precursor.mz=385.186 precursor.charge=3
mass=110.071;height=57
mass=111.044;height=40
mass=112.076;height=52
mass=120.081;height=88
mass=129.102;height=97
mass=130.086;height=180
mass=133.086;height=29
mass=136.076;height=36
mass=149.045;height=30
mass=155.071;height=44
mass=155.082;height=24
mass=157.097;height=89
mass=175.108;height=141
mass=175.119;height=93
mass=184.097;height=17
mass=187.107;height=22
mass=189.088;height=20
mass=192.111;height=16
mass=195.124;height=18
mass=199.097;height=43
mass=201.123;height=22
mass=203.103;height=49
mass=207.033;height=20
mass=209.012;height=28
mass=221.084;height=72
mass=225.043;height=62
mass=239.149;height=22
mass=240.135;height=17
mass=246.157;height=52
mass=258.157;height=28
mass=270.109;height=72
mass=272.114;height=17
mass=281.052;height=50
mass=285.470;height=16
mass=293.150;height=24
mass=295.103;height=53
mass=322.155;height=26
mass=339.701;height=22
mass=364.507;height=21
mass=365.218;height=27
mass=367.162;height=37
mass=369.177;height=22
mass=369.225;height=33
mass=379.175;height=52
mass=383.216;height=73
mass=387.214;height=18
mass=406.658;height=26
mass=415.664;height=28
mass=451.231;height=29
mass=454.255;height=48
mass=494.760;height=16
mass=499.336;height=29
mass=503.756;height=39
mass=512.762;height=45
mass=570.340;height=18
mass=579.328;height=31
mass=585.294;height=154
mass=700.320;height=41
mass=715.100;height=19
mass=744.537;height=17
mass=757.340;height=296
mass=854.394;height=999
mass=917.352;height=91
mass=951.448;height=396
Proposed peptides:
1. TTPPGDMAHAR	very high, 99%
PTMs: none
Molecular formula: C47H76N16O16S
Matched intensity: 60%
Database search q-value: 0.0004
Source protein: Uncharacterized protein KIAA1671 (KIAA1671, Q9BY89)
Residues: 634-644
Precursor neutral mass: 1152.536 Da
Residues the ladder does not order: none
Annotated peaks:
mass=110.071;height=57 "immonium H"
mass=111.044;height=40 "?"
mass=112.076;height=52 "?"
mass=120.081;height=88 "?"
mass=129.102;height=97 "?"
mass=130.086;height=180 "?"
mass=133.086;height=29 "?"
mass=136.076;height=36 "?"
mass=149.045;height=30 "?"
mass=155.071;height=44 "?"
mass=155.082;height=24 "internal-PG"
mass=157.097;height=89 "?"
mass=175.108;height=141 "a2"
mass=175.119;height=93 "y1"
mass=184.097;height=17 "?"
mass=187.107;height=22 "?"
mass=189.088;height=20 "?"
mass=192.111;height=16 "y3^2"
mass=195.124;height=18 "?"
mass=199.097;height=43 "?"
mass=201.123;height=22 "?"
mass=203.103;height=49 "b2"
mass=207.033;height=20 "?"
mass=209.012;height=28 "?"
mass=221.084;height=72 "?"
mass=225.043;height=62 "?"
mass=239.149;height=22 "?"
mass=240.135;height=17 "?"
mass=246.157;height=52 "y2"
mass=258.157;height=28 "?"
mass=270.109;height=72 "internal-PGD"
mass=272.114;height=17 "?"
mass=281.052;height=50 "?"
mass=285.470;height=16 "y8^3"
mass=293.150;height=24 "y5^2"
mass=295.103;height=53 "?"
mass=322.155;height=26 "?"
mass=339.701;height=22 "?"
mass=364.507;height=21 "?"
mass=365.218;height=27 "?"
mass=367.162;height=37 "internal-PPGD"
mass=369.177;height=22 "?"
mass=369.225;height=33 "?"
mass=379.175;height=52 "y7^2"
mass=383.216;height=73 "y3"
mass=387.214;height=18 "?"
mass=406.658;height=26 "?"
mass=415.664;height=28 "?"
mass=451.231;height=29 "?"
mass=454.255;height=48 "y4"
mass=494.760;height=16 "?"
mass=499.336;height=29 "?"
mass=503.756;height=39 "?"
mass=512.762;height=45 "?"
mass=570.340;height=18 "?"
mass=579.328;height=31 "?"
mass=585.294;height=154 "y5"
mass=700.320;height=41 "y6"
mass=715.100;height=19 "?"
mass=744.537;height=17 "?"
mass=757.340;height=296 "y7"
mass=854.394;height=999 "y8"
mass=917.352;height=91 "?"
mass=951.448;height=396 "y9"

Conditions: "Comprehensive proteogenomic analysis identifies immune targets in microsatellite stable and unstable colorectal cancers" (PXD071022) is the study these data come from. Taxonomy: Homo sapiens. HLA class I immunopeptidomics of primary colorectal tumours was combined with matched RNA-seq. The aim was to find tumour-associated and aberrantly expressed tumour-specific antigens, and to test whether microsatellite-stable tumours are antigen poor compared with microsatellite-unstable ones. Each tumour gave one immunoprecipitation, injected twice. Recorded for this sample: material: primary tumor tissue (colon); clinical group: colorectal adenocarcinoma; extract: HLA class I peptides (W6/32 immunoprecipitation). The peptides went into the measurement without being digested by a protease. Instrument: Orbitrap Ascend.